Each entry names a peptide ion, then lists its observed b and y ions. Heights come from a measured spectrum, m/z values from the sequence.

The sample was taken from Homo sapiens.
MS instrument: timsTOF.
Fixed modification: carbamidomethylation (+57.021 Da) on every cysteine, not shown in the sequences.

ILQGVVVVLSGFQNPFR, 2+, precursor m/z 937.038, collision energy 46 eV
322.187:819 (y(2))
355.234:1000 (b(3))
412.255:988 (b(4))
533.283:868 (y(4))
610.392:904 (b(6))
661.342:217 (y(5))
709.461:554 (b(7))
808.529:265 (b(8))
865.432:325 (y(7))
921.613:590 (b(9))
952.464:916 (y(8))
1065.548:566 (y(9))
1164.616:542 (y(10))
1263.684:325 (y(11))
1362.753:229 (y(12))
1646.901:434 (y(15))

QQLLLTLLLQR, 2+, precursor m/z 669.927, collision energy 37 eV
257.124:270 (b(2))
303.178:414 (y(2))
370.208:310 (b(3))
416.262:316 (y(3))
483.293:270 (b(4))
529.346:477 (y(4))
642.430:167 (y(5))
697.424:379 (b(6))
743.477:1000 (y(6))
810.508:460 (b(7))
856.561:374 (y(7))
969.646:241 (y(8))
1082.730:483 (y(9))

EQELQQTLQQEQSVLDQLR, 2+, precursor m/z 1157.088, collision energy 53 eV
288.203:290 (y(2))
387.151:1000 (b(3))
416.262:938 (y(3))
500.235:754 (b(4))
531.289:667 (y(4))
628.294:474 (b(5))
644.373:667 (y(5))
743.441:667 (y(6))
756.352:588 (b(6))
830.473:447 (y(7))
857.400:395 (b(7))
958.532:860 (y(8))
970.484:360 (b(8))
1087.574:956 (y(9))
1098.543:360 (b(9))
1215.633:438 (y(10))
1226.601:237 (b(10))
1343.691:474 (y(11))
1456.775:158 (y(12))

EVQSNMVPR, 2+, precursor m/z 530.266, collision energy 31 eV
357.177:592 (b(3))
371.240:856 (y(3))
502.281:1000 (y(4))
616.324:408 (y(5))
703.356:368 (y(6))
831.414:480 (y(7))
930.483:680 (y(8))